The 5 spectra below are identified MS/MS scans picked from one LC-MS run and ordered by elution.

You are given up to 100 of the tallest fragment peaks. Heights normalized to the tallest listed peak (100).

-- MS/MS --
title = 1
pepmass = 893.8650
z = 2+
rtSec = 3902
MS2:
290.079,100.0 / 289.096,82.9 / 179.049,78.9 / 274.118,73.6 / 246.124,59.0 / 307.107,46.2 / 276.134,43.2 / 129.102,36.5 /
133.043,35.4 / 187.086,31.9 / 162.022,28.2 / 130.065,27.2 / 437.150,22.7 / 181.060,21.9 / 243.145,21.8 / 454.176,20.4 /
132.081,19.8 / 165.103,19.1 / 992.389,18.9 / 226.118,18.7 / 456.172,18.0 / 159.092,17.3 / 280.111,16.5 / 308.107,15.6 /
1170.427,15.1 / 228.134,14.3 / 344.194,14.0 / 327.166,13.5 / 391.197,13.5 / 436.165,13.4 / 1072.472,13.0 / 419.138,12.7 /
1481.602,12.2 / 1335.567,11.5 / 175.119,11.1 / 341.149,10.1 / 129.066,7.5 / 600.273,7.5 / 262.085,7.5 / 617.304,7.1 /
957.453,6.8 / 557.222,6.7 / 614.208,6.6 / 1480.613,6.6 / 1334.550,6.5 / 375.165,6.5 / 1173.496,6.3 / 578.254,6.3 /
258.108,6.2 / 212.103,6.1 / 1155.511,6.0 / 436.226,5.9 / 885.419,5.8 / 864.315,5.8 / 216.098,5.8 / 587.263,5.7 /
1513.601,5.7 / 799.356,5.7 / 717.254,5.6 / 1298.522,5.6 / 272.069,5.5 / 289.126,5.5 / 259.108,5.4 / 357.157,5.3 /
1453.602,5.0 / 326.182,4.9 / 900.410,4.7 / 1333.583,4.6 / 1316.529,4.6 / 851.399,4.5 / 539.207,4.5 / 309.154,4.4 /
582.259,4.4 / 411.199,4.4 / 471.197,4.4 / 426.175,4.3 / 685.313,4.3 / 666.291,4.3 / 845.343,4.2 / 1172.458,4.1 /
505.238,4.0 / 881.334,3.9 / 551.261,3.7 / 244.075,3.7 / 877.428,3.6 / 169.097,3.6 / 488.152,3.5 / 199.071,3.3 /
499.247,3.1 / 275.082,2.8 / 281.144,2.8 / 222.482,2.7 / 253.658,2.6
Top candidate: SWTNKPNEDTC[+57.0215]FQC[+57.0215]
ID confidence: secure
Lower-ranked matches: -
Share of listed intensity explained: 64%
Backbone bonds with an ion: 10 of 13
Source protein: VWFC domain-containing protein (NEMVEDRAFT_v1g203613, A7RXH8)
Taxon: Nematostella vectensis
Termini: one end was not made by the enzyme
Annotated peaks: 179.049 y1 +C[+57.0215], 307.107 y2 +Q, 454.176 y3 +F, 614.208 y4 +C[+57.0215], 1170.427 y9, 1298.522 y10 +K, 1513.601 y12 +TN, 274.118 b2 +SW, 375.165 b3 +T, 617.304 b5 +NK, 957.453 b8 +PNE, 1072.472 b9 +D, 587.263 b10 2+ +T, 1480.613 b12 +C[+57.0215]F, 289.096 y2-H2O, 290.079 y2-NH3, 436.165 y3-H2O, 437.150 y3-NH3, 357.157 b3-H2O, 471.197 b4-H2O, 600.273 b5-NH3, 1155.511 b10-H2O, 578.254 b10-H2O 2+, 1316.529 b11-NH3, 246.124 a2, 212.103 internal-PN, 216.098 internal-TN, 243.145 internal-NK, 244.075 internal-TC[+57.0215]-H2O, 262.085 internal-TC[+57.0215], 276.134 internal-FQ, 280.111 internal-C[+57.0215]F-CO, 308.107 internal-C[+57.0215]F, 326.182 internal-TNK-H2O, 341.149 internal-PNE, 344.194 internal-TNK, 456.172 internal-PNED, 557.222 internal-PNEDT, 717.254 internal-PNEDTC[+57.0215], 133.043 imm C(cam), 159.092 imm W

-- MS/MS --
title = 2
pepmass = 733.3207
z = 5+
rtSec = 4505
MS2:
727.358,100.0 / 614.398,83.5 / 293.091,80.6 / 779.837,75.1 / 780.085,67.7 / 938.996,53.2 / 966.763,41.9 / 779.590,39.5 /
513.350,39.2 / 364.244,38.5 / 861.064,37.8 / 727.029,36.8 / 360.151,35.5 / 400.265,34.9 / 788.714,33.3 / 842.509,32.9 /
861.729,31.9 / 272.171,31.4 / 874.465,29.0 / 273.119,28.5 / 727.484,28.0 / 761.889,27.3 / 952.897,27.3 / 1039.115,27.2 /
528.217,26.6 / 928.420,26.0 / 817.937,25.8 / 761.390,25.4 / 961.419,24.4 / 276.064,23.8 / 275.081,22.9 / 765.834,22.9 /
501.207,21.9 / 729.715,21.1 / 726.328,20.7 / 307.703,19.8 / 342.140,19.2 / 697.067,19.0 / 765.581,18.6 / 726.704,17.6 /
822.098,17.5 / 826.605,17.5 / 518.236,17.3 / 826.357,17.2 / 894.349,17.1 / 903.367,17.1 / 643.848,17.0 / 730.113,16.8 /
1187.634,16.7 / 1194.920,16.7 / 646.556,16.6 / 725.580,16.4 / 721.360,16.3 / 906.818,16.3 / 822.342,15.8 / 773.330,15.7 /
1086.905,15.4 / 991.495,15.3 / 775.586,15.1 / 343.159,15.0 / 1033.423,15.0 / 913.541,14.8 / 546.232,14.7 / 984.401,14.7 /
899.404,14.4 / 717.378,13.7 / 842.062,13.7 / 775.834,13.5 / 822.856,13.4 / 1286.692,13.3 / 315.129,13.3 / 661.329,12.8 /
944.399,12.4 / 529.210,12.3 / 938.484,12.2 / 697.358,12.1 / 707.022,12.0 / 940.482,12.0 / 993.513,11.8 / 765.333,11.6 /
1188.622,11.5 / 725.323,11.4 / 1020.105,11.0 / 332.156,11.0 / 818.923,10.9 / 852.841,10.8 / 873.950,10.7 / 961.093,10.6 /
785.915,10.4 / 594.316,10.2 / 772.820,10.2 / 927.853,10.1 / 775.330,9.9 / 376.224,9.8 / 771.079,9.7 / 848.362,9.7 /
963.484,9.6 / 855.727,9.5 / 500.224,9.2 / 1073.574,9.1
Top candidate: TGNSWGC[+57.0215]DSDGC[+57.0215]GMGHGPQEHFVNC[+57.0215]ADITIKPR via the M+2 peak
ID confidence: secure
Lower-ranked matches: -
Share of listed intensity explained: 38%
Backbone bonds with an ion: 24 of 32
Source protein: Chitin-binding type-4 domain-containing protein (NEMVEDRAFT_v1g209103, A7SA41)
Taxon: Nematostella vectensis
Annotated peaks: 272.171 y2 +PR, 400.265 y3 +K, 513.350 y4 +I, 614.398 y5 +T, 307.703 y5 2+, 727.484 y6 +I, 364.244 y6 2+, 842.509 y7 +D, 913.541 y8 +A, 1073.574 y9 +C[+57.0215], 1187.634 y10 +N, 594.316 y10 2+, 1286.692 y11 +V, 643.848 y11 2+, 717.378 y12 2+ +F, 785.915 y13 2+ +H, 991.495 y17 2+, 661.329 y17 3+, 707.022 y18 3+ +H, 788.714 y21 3+ +GMG, 842.062 y22 3+ +C[+57.0215], 861.064 y23 3+ +G, 899.404 y24 3+ +D, 928.420 y25 3+ +S, 966.763 y26 3+ +D, 1020.105 y27 3+ +C[+57.0215], 1039.115 y28 3+ +G, 273.119 b3 +TGN, 360.151 b4 +S, 546.232 b5 +W, 342.140 b4-H2O, 528.217 b5-H2O, 529.210 b5-NH3, 332.156 a4, 518.236 a5, 275.081 internal-GC[+57.0215]G

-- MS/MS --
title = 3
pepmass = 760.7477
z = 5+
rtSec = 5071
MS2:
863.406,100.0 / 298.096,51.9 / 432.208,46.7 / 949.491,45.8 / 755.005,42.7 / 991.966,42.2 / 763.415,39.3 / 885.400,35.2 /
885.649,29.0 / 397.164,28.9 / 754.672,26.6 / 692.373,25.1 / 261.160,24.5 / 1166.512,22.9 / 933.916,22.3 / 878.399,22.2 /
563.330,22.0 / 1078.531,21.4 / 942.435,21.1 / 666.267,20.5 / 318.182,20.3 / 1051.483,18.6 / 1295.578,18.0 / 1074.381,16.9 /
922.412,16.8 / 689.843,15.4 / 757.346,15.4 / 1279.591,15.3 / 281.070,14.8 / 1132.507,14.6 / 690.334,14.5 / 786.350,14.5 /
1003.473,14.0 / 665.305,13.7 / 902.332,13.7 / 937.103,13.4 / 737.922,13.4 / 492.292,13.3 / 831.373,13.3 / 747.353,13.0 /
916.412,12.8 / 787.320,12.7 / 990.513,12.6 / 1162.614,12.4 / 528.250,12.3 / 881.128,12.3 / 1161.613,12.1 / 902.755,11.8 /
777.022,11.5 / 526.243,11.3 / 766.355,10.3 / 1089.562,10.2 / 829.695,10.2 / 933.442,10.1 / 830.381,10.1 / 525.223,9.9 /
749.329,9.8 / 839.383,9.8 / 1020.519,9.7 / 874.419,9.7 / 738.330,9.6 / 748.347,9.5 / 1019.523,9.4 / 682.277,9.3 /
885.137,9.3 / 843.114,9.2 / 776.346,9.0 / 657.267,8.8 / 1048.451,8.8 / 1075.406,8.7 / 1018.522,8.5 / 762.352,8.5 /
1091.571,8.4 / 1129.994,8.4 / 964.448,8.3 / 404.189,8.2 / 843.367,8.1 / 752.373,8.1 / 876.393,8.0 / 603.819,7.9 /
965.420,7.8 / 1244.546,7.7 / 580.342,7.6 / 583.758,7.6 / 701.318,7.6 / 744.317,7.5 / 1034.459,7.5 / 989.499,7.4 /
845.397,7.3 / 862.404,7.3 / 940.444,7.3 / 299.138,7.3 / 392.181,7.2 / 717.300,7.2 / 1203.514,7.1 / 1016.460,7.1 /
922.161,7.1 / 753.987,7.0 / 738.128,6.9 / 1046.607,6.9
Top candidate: LFGLTDKEGNHGEDVKEC[+57.0215]YYYLDSTPTHSYMK via the M+2 peak
ID confidence: probable
Lower-ranked matches: -
Share of listed intensity explained: 27%
Backbone bonds with an ion: 12 of 31
Source protein: Mannosylglycerate hydrolase MGH1-like glycoside hydrolase domain-containing protein (NEMVEDRAFT_v1g208515, A7S8Q7)
Taxon: Nematostella vectensis
Annotated peaks: 528.250 y4, 665.305 y5 +H, 766.355 y6 +T, 863.406 y7 +P, 432.208 y7 2+, 964.448 y8 +T, 1051.483 y9 +S, 526.243 y9 2+, 1166.512 y10 +D, 583.758 y10 2+, 1279.591 y11 +L, 762.352 y18 3+, 965.420 y24 3+, 261.160 b2 +LF, 318.182 b3 +G, 757.346 b14 2+, 916.412 b23 3+, 748.347 y6-H2O, 749.329 y6-NH3, 845.397 y7-H2O, 1034.459 y9-NH3, 876.393 y14-NH3 2+, 862.404 b16-NH3 2+, 392.181 internal-YLD, 717.300 internal-PTHSYM

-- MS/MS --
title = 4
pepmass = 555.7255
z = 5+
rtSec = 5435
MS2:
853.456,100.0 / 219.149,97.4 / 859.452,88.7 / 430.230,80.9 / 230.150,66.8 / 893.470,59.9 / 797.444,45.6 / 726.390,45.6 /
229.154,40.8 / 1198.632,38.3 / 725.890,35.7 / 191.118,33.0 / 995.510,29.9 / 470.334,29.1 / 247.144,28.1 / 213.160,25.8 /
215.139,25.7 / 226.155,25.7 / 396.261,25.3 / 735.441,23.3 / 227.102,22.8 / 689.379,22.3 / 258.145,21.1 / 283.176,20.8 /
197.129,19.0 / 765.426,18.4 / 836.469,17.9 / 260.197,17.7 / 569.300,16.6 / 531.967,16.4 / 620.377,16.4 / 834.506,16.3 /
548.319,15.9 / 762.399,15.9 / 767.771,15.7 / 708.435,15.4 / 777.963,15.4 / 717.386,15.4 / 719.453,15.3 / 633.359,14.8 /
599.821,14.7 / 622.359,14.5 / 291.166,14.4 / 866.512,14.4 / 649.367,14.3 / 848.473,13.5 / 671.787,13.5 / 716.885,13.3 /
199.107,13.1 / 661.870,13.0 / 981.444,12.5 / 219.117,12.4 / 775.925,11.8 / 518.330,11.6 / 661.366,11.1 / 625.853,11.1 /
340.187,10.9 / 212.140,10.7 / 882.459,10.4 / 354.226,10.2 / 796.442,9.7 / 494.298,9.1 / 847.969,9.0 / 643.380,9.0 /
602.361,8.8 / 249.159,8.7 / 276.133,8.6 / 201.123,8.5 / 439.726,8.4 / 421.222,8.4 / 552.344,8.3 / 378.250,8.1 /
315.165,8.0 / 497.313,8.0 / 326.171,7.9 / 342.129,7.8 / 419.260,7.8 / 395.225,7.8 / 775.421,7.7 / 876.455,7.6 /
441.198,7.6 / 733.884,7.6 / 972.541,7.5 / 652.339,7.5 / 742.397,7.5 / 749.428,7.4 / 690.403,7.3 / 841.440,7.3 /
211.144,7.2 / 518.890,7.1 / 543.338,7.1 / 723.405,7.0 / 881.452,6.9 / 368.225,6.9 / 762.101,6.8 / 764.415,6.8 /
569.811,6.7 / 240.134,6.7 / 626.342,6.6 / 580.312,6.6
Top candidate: VFPKPPTVVLTPGKLPEIPEDVKGSK via the M+2 peak
ID confidence: secure
Lower-ranked matches: -
Share of listed intensity explained: 37%
Backbone bonds with an ion: 13 of 25
Source protein: Aerolysin-like C-terminal domain-containing protein (NEMVEDRAFT_v1g244996, A7SFW2)
Taxon: Nematostella vectensis
Annotated peaks: 291.166 y3 +GSK, 419.260 y4 +K, 518.330 y5 +V, 633.359 y6 +D, 762.399 y7 +E, 859.452 y8 +P, 430.230 y8 2+, 972.541 y9 +I, 1198.632 y11 +PE, 599.821 y11 2+, 797.444 y15 2+, 531.967 y15 3+, 847.969 y16 2+ +T, 767.771 y22 3+, 247.144 b2 +VF, 866.512 b8, 841.440 y8-H2O, 421.222 y8-H2O 2+, 649.367 b6-NH3, 749.428 b7-H2O, 219.149 a2, 283.176 internal-PGK, 340.187 internal-LPE, 342.129 internal-PED, 396.261 internal-PGKL, 441.198 internal-PEDV, 494.298 internal-PPTVV, 620.377 internal-PKPPTV, 622.359 internal-PGKLPE, 848.473 y16 2+ isotope

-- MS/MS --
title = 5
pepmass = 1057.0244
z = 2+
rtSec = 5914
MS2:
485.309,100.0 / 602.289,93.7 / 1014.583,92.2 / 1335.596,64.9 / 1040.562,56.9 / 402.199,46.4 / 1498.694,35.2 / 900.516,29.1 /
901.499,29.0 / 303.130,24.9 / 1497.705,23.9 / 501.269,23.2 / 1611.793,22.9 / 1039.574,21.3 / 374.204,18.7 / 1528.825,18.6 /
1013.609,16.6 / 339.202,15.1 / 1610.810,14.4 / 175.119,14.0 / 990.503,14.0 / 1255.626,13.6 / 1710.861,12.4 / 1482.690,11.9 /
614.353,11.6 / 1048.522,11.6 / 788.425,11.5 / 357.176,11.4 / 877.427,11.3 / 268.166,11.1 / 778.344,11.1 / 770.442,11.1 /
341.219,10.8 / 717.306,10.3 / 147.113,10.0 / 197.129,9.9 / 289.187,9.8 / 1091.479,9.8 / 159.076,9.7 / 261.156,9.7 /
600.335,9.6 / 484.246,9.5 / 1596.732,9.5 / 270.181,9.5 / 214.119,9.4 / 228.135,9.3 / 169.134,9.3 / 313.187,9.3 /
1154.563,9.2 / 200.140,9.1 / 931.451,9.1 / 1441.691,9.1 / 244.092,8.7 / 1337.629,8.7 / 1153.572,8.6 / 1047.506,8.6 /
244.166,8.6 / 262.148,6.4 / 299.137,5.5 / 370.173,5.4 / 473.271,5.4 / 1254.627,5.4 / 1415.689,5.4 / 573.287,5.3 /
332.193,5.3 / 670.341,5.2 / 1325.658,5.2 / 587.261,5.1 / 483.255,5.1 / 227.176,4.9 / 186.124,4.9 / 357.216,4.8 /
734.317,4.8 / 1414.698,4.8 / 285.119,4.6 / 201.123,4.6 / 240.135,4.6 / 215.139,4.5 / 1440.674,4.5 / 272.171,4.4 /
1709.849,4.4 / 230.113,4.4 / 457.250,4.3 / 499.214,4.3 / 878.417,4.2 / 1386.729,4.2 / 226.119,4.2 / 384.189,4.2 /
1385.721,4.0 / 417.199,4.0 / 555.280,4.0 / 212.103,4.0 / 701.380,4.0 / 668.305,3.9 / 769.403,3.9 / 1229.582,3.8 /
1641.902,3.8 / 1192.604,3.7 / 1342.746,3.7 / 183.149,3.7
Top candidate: TSNVVIGDATYLC[+57.0215]SNLAANK via the M+2 peak
ID confidence: secure
Lower-ranked matches: -
Share of listed intensity explained: 22%
Backbone bonds with an ion: 13 of 19
Source protein: Uncharacterized protein (NEMVEDRAFT_v1g213637, A7SKE3)
Taxon: Nematostella vectensis
Annotated peaks: 147.113 y1 +K, 261.156 y2 +N, 332.193 y3 +A, 877.427 y8, 990.503 y9 +L, 1153.572 y10 +Y, 1254.627 y11 +T, 1325.658 y12 +A, 1440.674 y13 +D, 1497.705 y14 +G, 1709.849 y16 +VI, 303.130 b3 +TSN, 402.199 b4 +V, 501.269 b5 +V, 614.353 b6 +I, 285.119 b3-H2O, 384.189 b4-H2O, 483.255 b5-H2O, 484.246 b5-NH3, 374.204 a4, 473.271 a5, 1047.506 parent-NH3 2+, 1255.626 y11 isotope, 1710.861 y16 isotope

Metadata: The sample was obtained from Nematostella vectensis. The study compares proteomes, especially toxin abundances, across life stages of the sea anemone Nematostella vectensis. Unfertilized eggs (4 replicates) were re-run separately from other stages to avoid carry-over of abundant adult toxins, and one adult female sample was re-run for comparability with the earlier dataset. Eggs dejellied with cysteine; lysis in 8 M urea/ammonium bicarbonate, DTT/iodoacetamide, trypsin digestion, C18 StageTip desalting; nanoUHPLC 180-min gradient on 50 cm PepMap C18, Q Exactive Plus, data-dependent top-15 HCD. Digestion enzyme: trypsin. Fragmentation: HCD.